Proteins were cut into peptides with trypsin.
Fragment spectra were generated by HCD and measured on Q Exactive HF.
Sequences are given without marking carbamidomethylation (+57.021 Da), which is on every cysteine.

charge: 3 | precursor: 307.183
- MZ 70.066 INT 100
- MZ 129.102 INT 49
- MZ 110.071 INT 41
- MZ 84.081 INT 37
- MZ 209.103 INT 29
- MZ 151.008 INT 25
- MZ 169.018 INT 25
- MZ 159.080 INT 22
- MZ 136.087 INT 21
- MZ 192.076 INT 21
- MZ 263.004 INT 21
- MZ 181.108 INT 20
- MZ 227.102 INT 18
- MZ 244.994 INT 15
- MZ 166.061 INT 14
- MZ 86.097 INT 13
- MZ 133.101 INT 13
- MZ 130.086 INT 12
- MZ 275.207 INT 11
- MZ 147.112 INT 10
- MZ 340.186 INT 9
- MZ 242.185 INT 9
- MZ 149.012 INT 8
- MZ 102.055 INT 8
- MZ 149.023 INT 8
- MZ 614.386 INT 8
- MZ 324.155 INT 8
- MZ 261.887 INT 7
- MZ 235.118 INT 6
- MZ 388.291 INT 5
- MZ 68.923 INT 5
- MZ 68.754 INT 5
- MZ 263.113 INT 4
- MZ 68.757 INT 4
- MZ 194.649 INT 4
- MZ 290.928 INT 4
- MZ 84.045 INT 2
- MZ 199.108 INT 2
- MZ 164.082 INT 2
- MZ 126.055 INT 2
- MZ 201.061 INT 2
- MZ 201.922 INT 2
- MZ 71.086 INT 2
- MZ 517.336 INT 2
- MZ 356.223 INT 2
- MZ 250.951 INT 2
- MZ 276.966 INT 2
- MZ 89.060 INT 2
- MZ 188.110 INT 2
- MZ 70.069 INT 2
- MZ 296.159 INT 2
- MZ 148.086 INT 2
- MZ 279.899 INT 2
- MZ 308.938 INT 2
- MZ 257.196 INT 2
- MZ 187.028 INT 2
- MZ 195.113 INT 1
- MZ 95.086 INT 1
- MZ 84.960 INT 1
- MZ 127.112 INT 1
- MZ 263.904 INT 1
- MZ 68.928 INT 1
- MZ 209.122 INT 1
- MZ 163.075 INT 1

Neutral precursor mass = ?
M = (m/z − 1.00728) × 3 = 918.527 Da.

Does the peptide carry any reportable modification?
No modifications to list.

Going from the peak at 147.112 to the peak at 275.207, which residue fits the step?
The gap amounts to 128.095; the matching residue is lysine (K) at residue mass 128.095.

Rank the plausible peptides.
AHPPELKK
Estimated probability: 0.99
Lower-ranked matches: -

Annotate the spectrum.
70.07 → immonium P
84.05 → immonium E-H2O
84.08 → immonium K-NH3
86.10 → immonium L/I
102.06 → immonium E
110.07 → immonium H
129.10 → y1-H2O+
130.09 → y1-NH3+
147.11 → y1+
181.11 → a2+
194.65 → y3++
209.10 → b2+
257.20 → y2-H2O+
275.21 → y2+
324.16 → internal PPE
340.19 → internal PEL
356.22 → y6++
388.29 → y3+
517.34 → y4+
614.39 → y5+

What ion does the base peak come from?
The ion immonium P gives the peak at m/z 70.066; it corresponds to the immonium ion of proline.

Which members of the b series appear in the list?
b2.

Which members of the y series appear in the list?
y1, y2, y3, y4, y5 and y6.

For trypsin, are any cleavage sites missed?
Missed cleavages: 1; C-terminal to K7.